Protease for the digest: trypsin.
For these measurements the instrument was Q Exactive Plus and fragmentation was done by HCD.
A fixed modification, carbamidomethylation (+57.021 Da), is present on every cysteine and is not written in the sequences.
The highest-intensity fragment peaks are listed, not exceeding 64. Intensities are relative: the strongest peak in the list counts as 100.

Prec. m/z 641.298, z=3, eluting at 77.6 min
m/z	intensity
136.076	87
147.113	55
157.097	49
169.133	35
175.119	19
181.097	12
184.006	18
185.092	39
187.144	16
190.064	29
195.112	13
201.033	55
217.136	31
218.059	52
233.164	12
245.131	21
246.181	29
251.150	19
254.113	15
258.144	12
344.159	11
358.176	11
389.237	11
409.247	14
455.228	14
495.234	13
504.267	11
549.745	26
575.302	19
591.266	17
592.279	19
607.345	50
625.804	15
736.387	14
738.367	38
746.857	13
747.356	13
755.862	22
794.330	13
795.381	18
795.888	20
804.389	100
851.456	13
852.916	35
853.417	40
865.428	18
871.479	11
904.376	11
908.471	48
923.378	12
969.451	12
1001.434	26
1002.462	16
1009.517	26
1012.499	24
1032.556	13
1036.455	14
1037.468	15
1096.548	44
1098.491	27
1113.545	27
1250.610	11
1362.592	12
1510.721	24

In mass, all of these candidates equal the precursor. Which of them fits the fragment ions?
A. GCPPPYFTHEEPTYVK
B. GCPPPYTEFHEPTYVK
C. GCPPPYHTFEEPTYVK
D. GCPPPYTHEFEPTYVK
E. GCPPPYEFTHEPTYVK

Option: C; peptide: GCPPPYHTFEEPTYVK.

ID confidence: almost certain, 99%
Assigned peaks: [(804.389, "y13²⁺"), (136.076, "immonium Y"), (147.113, "y1"), (218.059, "b2"), (607.345, "y5"), (853.417, "y14²⁺ isotope"), (852.916, "y14²⁺"), (246.181, "y2"), (190.064, "a2"), (1113.545, "y9"), (1012.499, "y8"), (1510.721, "y12"), (755.862, "y12²⁺"), (795.888, "y13-H2O²⁺ isotope"), (795.381, "y13-H2O²⁺"), (865.428, "y7"), (625.804, "y10²⁺"), (409.247, "y3"), (736.387, "y6"), (455.228, "int. PPPY"), (747.356, "y12-NH3²⁺"), (746.857, "y12-H2O²⁺"), (495.234, "int. PPYH"), (195.112, "int. PP"), (358.176, "int. PPY"), (1250.610, "y10")]